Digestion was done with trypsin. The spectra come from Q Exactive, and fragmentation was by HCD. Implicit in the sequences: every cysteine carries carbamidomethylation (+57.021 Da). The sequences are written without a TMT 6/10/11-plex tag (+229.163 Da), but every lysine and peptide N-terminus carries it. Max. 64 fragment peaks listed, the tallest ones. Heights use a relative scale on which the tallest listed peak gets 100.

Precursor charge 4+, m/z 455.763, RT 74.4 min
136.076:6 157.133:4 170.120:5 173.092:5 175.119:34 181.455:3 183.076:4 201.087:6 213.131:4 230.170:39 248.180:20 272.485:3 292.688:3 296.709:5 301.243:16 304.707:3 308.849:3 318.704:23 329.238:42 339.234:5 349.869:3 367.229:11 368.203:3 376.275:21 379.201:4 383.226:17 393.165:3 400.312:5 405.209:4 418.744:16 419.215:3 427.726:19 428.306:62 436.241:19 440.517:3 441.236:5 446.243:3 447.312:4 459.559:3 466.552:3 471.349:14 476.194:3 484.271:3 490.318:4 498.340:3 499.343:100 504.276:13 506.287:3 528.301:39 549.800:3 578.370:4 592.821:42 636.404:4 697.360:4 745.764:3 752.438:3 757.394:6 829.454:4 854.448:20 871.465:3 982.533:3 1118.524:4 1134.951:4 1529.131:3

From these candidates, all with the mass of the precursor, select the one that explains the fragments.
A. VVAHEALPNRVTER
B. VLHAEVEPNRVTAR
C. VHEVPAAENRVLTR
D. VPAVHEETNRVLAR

Answer: A

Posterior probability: 99%
Peak identities:
| m/z | ion |
|---|---|
| 175.119 | y1 +R |
| 405.209 | y3 +TE |
| 504.276 | y4 +V |
| 871.465 | y7 +PNR |
| 436.241 | y7++ |
| 528.301 | y9++ +AL |
| 592.821 | y10++ +E |
| 441.236 | y11+++ +H |
| 329.238 | b1 +V |
| 428.306 | b2 +V |
| 499.343 | b3 +A |
| 636.404 | b4 +H |
| 318.704 | b4++ |
| 383.226 | b5++ +E |
| 418.744 | b6++ +A |
| 757.394 | y6-NH3 |
| 379.201 | y6-NH3++ |
| 854.448 | y7-NH3 |
| 427.726 | y7-NH3++ |
| 484.271 | y8-NH3++ |
| 301.243 | a1 |
| 400.312 | a2 |
| 471.349 | a3 |
| 173.092 | EA-CO internal |
| 183.076 | EA-H2O internal |
| 201.087 | EA internal |
| 368.203 | PNR internal |
| 697.360 | PNRVTE internal |
| 230.170 | whole tag |